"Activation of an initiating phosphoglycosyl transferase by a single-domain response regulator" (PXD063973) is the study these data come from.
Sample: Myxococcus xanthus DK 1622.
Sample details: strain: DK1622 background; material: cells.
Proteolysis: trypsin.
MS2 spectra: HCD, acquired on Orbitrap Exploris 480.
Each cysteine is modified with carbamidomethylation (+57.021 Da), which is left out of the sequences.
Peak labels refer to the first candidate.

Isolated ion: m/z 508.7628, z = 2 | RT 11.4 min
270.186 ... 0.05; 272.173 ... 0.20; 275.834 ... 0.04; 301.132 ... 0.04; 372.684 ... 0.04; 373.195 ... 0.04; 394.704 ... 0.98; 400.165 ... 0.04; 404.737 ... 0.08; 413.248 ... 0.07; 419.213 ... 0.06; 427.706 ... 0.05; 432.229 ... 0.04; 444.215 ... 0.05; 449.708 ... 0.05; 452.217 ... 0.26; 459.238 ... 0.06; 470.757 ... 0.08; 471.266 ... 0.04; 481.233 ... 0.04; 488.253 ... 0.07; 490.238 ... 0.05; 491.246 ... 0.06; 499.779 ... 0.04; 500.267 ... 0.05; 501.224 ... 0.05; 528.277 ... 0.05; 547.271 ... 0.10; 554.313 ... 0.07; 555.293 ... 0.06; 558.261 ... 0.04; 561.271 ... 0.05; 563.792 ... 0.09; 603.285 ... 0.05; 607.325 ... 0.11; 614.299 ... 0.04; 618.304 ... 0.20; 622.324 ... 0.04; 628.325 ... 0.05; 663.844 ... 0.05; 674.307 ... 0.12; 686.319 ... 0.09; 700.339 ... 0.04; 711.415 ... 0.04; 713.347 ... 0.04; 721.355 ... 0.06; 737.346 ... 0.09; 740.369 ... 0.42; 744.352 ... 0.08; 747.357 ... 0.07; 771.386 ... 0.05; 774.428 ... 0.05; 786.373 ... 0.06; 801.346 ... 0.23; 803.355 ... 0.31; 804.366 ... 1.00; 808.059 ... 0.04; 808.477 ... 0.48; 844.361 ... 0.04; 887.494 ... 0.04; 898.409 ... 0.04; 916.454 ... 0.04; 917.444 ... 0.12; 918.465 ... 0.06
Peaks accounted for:
| m/z | ion |
|---|---|
| 272.173 | y2 +PR |
| 419.213 | y3 +M[+15.9949] |
| 547.271 | y4 +Q |
| 618.304 | y5 +A |
| 747.357 | y6 +E |
| 804.366 | y7 +G |
| 917.444 | y8 +L |
| 459.238 | y8(2+) |
| 270.186 | b3 +VLG |
| 740.369 | y7-CH4SO |
| 786.373 | y7-H2O |
Best hit: VLGEAQM[+15.9949]PR (0.99)
Modifications: oxidation on M7 | Elemental formula: C42H73N13O14S | Error: -1.0 ppm | From protein: Non-ribosomal peptide synthetase (MXAN_4296, Q1D4F2) | Protein positions: 1271-1279